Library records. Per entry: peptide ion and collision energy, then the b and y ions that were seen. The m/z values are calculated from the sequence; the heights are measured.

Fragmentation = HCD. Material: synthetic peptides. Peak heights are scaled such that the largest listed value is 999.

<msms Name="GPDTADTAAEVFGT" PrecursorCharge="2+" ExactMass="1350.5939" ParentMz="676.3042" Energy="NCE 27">
<productMz>929.385 1028.453 324.155 177.087 270.108 557.220 120.066 729.305 800.342 442.193 371.156 1175.521 155.081 423.224 552.266</productMz>
<intensity>999 999 593 525 491 440 390 305 305 288 254 237 186 152 85</intensity>
<annotation>"b10" "b11" "y3" "y2" "b3" "b6" "y1" "b8" "b9" "b5" "b4" "b12" "b2" "y4" "y5"</annotation>
</msms>

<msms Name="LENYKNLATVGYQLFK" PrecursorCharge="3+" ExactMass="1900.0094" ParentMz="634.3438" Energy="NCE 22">
<productMz>755.409 955.525 829.949 854.477 524.277 473.753 946.499 427.742 698.387 478.266 1047.547 243.134 438.235 875.462 894.470 573.811 520.240 602.322 1026.562 294.181 762.378 772.927 147.113 691.396 804.425 357.177 407.265 535.324 747.883 513.785 648.335 877.959 349.697 1146.615</productMz>
<intensity>999 519 410 290 230 200 190 170 170 160 160 140 110 90 80 70 60 60 60 50 50 50 40 40 40 30 30 30 30 20 20 20 10 10</intensity>
<annotation>"y6" "y8" "y14^2+" "y7" "b9^2+" "b8^2+" "b8" "y7^2+" "y5" "y8^2+" "b9" "b2" "b7^2+" "b7" "y15^2+" "b10^2+" "b4" "b11^2+" "y9" "y2" "b6" "y13^2+" "y1" "y12^2+" "b14^2+" "b3" "y3" "y4" "b13^2+" "y9^2+" "b5" "b15^2+" "y5^2+" "b10"</annotation>
</msms>

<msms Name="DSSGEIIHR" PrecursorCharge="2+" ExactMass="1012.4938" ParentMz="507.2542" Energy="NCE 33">
<productMz>724.410 811.442 425.262 538.346 312.178 175.119 406.225 667.389 203.066 449.741 476.162 362.709 589.246 347.120 269.677 334.198 290.098 898.474 839.389 702.330</productMz>
<intensity>999 889 869 839 619 509 420 350 320 200 200 190 80 60 50 40 30 30 20 10</intensity>
<annotation>"y6" "y7" "y3" "y4" "y2" "y1" "y7^2+" "y5" "b2" "y8^2+" "b5" "y6^2+" "b6" "b4" "y4^2+" "y5^2+" "b3" "y8" "b8" "b7"</annotation>
</msms>

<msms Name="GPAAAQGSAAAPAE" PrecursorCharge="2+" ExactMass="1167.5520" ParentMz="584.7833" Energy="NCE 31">
<productMz>316.150 853.416 148.060 219.098 782.379 368.193 387.187 711.342 297.156 226.119 496.251 640.305</productMz>
<intensity>999 260 140 130 130 100 100 70 50 40 40 30</intensity>
<annotation>"y3" "b11" "y1" "y2" "b10" "b5" "y4" "b9" "b4" "b3" "b6" "b8"</annotation>
</msms>

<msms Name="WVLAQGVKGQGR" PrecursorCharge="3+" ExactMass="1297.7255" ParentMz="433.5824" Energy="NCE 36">
<productMz>701.405 417.220 545.315 900.501 450.754 829.464 644.384 507.296 175.119 273.161 351.206 415.236 286.155 232.140 360.199 470.276 556.830</productMz>
<intensity>999 789 769 410 340 310 190 160 130 120 110 110 90 80 80 40 40</intensity>
<annotation>"y7" "y4" "y5" "y9" "y9^2+" "y8" "y6" "y10^2+" "y1" "y5^2+" "y7^2+" "y8^2+" "b2" "y2" "y3" "b4" "y11^2+"</annotation>
</msms>

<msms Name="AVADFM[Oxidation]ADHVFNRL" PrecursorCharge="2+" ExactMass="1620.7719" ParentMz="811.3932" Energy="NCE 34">
<productMz>785.442 171.113 549.314 971.506 648.383 900.469 357.177 726.340 633.308 402.246 242.150 1118.541 559.774 288.203 690.822 1380.636 450.738 486.257 974.404 504.245 775.875 132.102</productMz>
<intensity>999 759 689 569 420 400 250 230 210 180 130 120 110 90 90 80 70 70 70 60 60 40</intensity>
<annotation>"y6" "b2" "y4" "y8" "y5" "y7" "b4" "y12^2+" "y10^2+" "y3" "b3" "y9" "y9^2+" "y2" "y11^2+" "y11" "y7^2+" "y8^2+" "b9" "b5" "y13^2+" "y1"</annotation>
</msms>

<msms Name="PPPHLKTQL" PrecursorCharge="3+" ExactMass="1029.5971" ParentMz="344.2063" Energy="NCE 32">
<productMz>195.113 132.102 429.224 542.309 370.227 489.303 215.116 418.753 602.387 739.446 467.279 836.499 361.208 260.160 450.259 271.658</productMz>
<intensity>999 719 619 450 430 320 300 190 190 170 130 130 80 60 50 40</intensity>
<annotation>"b2" "y1" "b4" "b5" "y6^2+" "y4" "b4^2+" "y7^2+" "y5" "y6" "y8^2+" "y7" "y3" "y2" "b8^2+" "b5^2+"</annotation>
</msms>